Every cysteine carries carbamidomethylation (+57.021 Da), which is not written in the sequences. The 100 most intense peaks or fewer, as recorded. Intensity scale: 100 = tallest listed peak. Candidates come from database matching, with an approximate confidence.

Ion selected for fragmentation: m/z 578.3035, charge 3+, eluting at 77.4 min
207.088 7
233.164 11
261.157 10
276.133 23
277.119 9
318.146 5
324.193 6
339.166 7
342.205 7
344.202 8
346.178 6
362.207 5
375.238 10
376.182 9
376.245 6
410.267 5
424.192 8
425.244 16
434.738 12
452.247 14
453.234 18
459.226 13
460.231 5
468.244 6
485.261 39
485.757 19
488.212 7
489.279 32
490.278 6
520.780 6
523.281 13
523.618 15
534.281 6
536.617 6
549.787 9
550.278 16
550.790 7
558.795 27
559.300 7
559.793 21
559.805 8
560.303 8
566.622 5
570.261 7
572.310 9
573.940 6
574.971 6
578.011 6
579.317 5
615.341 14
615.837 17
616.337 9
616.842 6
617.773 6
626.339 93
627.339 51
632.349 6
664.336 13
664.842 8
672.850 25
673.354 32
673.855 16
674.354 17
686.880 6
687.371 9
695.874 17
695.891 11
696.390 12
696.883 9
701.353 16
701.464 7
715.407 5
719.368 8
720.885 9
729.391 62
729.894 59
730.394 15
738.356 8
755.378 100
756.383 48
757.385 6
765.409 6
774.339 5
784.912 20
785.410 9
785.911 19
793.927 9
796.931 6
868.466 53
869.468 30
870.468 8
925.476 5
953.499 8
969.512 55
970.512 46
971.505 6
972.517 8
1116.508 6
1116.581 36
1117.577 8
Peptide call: FQLDIFTLEHNSLR (prob. 99%)
PTMs: none; Theoretical neutral mass: 1731.8944 Da
Annotation: 276.133 [b2], 342.205 [internal LDI], 362.207 [internal IFT], 375.238 [y3], 434.738 [y7(2+)], 485.261 [y8(2+)], 489.279 [y4], 549.787 [y9-H2O(2+)], 550.278 [y9-NH3(2+)], 558.795 [y9(2+)], 559.300 [y9(2+) 13C], 559.805 [y9(2+) 13C2], 560.303 [y9(2+) 13C3], 572.310 [precursor-H2O(3+)], 615.341 [y10(2+)], 615.837 [y10(2+) 13C], 616.337 [y10(2+) 13C2], 616.842 [y10(2+) 13C3], 626.339 [y5], 627.339 [y5 13C], 664.336 [y11-NH3(2+)], 664.842 [y11-NH3(2+) 13C], 672.850 [y11(2+)], 673.354 [y11(2+) 13C], 673.855 [y11(2+) 13C2], 674.354 [y11(2+) 13C3], 720.885 [y12-NH3(2+)], 729.391 [y12(2+)], 729.894 [y12(2+) 13C], 730.394 [y12(2+) 13C2], 738.356 [y6-NH3], 755.378 [y6], 756.383 [y6 13C], 757.385 [y6 13C2], 784.912 [y13-NH3(2+)], 785.410 [y13-NH3(2+) 13C], 868.466 [y7], 869.468 [y7 13C], 870.468 [y7 13C2], 969.512 [y8], 970.512 [y8 13C], 1116.581 [y9], 1117.577 [y9 13C]

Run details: Sample: Adineta vaga. Sample conditions: material: whole animal soluble protein extract. The digestion used trypsin. Instrument: timsTOF Pro.